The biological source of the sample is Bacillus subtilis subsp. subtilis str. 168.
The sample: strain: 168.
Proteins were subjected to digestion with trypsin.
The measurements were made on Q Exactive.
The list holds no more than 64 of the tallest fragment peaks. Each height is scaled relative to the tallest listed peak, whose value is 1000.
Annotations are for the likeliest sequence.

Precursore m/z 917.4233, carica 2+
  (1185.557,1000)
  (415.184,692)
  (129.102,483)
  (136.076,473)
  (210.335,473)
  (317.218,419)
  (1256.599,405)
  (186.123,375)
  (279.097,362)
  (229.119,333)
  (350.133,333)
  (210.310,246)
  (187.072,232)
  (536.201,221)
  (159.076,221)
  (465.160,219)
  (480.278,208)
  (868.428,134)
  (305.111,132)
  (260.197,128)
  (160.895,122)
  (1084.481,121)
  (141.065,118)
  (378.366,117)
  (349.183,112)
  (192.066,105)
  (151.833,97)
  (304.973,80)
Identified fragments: 136.076 [imm. Y], 159.076 [a2], 186.123 [internal GK], 187.072 [b2], 229.119 [internal DI], 260.197 [y2], 279.097 [internal DY], 317.218 [y3], 350.133 [internal DYA], 415.184 [b4], 480.278 [y4], 868.428 [y8], 1185.557 [y11], 1256.599 [y12]
ID: ADIDYATSEADTTYGKL
Match probability: 0.99
Modifications: none | Monoisotopic mass: 1832.8316 Da | Precursor error: +0.2 ppm | Intensity explained: 67% | Bonds covered: 8 of 16 | Protein: Small ribosomal subunit protein uS3 (rpsC, P21465) | Neutral mass: 1832.832 Da | Termini: one end was not made by the enzyme